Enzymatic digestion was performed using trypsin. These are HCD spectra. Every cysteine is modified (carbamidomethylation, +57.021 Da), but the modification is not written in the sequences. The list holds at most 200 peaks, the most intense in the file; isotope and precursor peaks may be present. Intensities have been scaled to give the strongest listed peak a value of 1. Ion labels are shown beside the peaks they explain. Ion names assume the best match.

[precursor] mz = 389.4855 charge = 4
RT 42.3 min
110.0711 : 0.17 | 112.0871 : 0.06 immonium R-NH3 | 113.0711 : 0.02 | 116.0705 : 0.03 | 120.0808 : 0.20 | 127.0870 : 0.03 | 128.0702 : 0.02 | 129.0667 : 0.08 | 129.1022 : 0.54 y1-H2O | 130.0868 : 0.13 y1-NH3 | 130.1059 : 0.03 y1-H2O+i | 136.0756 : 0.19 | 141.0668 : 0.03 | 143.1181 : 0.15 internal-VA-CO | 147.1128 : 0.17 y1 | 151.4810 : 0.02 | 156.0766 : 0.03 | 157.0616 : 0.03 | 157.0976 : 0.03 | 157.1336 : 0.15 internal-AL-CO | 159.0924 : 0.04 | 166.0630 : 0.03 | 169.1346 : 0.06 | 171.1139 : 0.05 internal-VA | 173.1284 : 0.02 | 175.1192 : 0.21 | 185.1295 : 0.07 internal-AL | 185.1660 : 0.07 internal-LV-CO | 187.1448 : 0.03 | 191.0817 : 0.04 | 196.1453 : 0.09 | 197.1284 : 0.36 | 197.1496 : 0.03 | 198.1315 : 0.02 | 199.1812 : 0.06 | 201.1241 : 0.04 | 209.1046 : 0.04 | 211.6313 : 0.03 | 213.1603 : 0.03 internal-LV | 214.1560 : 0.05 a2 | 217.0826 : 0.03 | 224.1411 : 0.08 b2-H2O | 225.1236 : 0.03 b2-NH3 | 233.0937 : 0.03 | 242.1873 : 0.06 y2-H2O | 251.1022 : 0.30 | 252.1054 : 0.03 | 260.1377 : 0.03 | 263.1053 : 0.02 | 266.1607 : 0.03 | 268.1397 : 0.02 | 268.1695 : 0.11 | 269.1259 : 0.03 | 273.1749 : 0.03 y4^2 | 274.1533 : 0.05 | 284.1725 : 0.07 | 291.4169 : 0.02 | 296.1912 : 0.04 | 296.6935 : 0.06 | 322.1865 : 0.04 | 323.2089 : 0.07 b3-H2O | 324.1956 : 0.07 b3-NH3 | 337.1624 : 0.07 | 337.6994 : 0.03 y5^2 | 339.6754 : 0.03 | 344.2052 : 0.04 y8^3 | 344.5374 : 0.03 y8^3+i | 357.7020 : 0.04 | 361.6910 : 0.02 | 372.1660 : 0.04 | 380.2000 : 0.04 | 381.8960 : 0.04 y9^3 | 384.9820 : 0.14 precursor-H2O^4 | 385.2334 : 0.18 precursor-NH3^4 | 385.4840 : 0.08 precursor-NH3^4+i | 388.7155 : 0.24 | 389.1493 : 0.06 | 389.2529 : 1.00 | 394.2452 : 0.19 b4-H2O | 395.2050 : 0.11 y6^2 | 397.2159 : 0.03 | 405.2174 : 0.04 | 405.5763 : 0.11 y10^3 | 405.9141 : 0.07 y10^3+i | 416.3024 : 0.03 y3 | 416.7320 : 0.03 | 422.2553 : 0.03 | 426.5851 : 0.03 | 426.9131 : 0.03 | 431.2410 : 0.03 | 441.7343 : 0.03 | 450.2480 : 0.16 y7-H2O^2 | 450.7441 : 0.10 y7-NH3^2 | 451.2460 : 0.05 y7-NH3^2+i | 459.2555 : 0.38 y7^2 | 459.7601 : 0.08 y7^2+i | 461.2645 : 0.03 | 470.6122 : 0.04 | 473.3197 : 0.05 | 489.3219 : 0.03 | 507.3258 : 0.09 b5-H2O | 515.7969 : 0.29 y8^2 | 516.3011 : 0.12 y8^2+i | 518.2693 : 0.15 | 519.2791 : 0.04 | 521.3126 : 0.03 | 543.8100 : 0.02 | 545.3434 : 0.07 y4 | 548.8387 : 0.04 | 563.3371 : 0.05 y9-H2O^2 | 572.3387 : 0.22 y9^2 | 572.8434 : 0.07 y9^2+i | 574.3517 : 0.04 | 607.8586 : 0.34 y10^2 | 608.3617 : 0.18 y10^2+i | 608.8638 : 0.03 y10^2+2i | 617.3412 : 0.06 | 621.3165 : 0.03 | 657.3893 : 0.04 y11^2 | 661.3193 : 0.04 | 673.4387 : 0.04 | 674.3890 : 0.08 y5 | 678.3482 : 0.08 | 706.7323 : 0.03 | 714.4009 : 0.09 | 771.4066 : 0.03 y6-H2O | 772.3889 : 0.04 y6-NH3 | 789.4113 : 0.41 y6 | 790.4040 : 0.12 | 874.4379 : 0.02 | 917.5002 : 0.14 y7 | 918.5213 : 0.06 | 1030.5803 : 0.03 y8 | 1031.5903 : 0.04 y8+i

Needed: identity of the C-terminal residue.
Lysine, K.

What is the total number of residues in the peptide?
13 amino acid residues.

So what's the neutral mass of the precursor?
From (m/z − 1.00728) × 4 we get 1553.913 Da.

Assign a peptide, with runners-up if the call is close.
QLVALLKDEERLK
Probability correct: 99%

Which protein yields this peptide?
Epsin-2 (EPN2, O95208, Homo sapiens), residues 129 to 141; number of other genes with the same peptide: 1.

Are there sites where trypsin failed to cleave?
2 left uncut: after K7 and R11.

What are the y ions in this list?
y1, y3, y4, y5, y6, y7, y8, y9, y10 and y11.